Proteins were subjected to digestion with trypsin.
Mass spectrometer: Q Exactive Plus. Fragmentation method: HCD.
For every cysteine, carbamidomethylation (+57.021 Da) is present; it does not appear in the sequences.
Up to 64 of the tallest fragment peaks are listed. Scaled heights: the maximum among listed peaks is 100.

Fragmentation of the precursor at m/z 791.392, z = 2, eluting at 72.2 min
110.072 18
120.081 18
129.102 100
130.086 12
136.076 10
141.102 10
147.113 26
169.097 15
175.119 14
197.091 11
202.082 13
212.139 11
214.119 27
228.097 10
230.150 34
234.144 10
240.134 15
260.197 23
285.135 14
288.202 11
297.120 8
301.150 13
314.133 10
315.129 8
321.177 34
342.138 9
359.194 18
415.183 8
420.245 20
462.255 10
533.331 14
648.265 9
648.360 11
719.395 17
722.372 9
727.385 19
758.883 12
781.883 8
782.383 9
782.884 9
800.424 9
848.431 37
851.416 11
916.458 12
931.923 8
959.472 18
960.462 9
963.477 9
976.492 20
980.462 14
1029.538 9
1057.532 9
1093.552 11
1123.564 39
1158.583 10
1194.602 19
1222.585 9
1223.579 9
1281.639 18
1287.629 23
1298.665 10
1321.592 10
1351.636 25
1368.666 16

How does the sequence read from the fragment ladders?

The uncharged mass of the precursor at m/z 791.392 (2+) is 1580.769 Da.

The y series goes from the C-terminus, and its starting value is water plus a proton (19.018):
y1 147.113: +128.095 = K
y2 234.144: +87.031 = S
y3 321.177: +87.033 = S
y4 420.245: +99.068 = V
y5 533.331: +113.086 = L/I
y6 648.360: +115.029 = D
y7 719.395: +71.035 = A
y8 848.431: +129.036 = E
y9 976.492: +128.061 = Q
y10 1123.564: +147.072 = F
y11 1194.602: +71.038 = A
y12 1281.639: +87.037 = S
y13 1368.666: +87.027 = S
Subtract the last y ion from the whole peptide (MH+): 213.11 = maybe G + R, or N + V; order not shown

b ladder from the N-terminus, baseline proton = 1.007:
b2 214.119: +213.112 = maybe G + R, or N + V; order not shown
b3 301.150: +87.031 = S

Combined: {213.112}SSAFQEADLVSSK. These steps give only the mass of each gap. Leu and Ile weigh the same, so both are written L.

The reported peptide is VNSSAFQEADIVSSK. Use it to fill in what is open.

Gap 213.112 -> VN (213.111)
Total: 1580.768 Da calculated, 1580.769 Da from the precursor.

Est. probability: 0.99
Peak assignments: 120.081 imm. F; 129.102 y1-H2O; 130.086 y1-NH3; 147.113 y1; 197.091 b2-NH3; 202.082 internal NS; 214.119 b2; 234.144 y2; 301.150 b3; 321.177 y3; 420.245 y4; 533.331 y5; 648.360 y6; 719.395 y7; 782.383 precursor-H2O++; 782.884 precursor-NH3++; 848.431 y8; 959.472 y9-NH3; 976.492 y9; 1123.564 y10; 1194.602 y11; 1281.639 y12; 1351.636 y13-NH3; 1368.666 y13